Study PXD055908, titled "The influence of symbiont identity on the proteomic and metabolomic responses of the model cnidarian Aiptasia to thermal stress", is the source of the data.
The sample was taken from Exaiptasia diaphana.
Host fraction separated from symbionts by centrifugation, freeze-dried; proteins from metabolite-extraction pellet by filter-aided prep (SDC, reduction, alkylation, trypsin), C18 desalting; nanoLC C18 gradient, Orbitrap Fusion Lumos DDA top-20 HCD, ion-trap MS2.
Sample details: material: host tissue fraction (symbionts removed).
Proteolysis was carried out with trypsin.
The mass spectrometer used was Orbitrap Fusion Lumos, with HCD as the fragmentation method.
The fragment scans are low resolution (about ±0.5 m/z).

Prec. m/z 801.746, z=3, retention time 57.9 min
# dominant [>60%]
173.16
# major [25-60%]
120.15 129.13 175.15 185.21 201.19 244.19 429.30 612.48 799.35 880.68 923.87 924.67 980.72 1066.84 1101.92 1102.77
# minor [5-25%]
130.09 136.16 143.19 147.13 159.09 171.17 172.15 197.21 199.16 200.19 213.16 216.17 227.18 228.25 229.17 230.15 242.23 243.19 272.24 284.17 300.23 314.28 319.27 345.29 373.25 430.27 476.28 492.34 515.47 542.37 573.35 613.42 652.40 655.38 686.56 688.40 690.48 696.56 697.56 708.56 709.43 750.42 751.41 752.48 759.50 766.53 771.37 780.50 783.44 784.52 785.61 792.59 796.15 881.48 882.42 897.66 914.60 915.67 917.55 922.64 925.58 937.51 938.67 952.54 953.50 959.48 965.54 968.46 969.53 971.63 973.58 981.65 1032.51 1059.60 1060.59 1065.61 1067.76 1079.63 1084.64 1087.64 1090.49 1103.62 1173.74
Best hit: SIAGDLSTQDLENHYFPLVKR
Probability: 0.99
Not ruled out: none close
Modified residues: none
Formula: C107H167N29O34
Matched intensity: 29%
Backbone bonds with an ion: 13 of 20
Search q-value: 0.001
Protein: Phosphatase PP2A regulatory subunit A/Splicing factor 3B subunit 1-like HEAT repeat domain-containing protein (A0A913Y220)
Neutral mass: 2402.216 Da
Fragment assignments: immonium F = 120.15 | immonium Y = 136.16 | a2 = 173.16 | y1 = 175.15 | b2 = 201.19 | a3 = 244.19 | b3 = 272.24 | y4 = 515.47 | y5 = 612.48 | y11^2 = 708.56 | y6 = 759.50 | y14^2 = 880.68 | y7 = 922.64 | y15^2 = 923.87 | y16^2 = 980.72 | y8 = 1059.60 | y18^2 = 1066.84 | y9 = 1173.74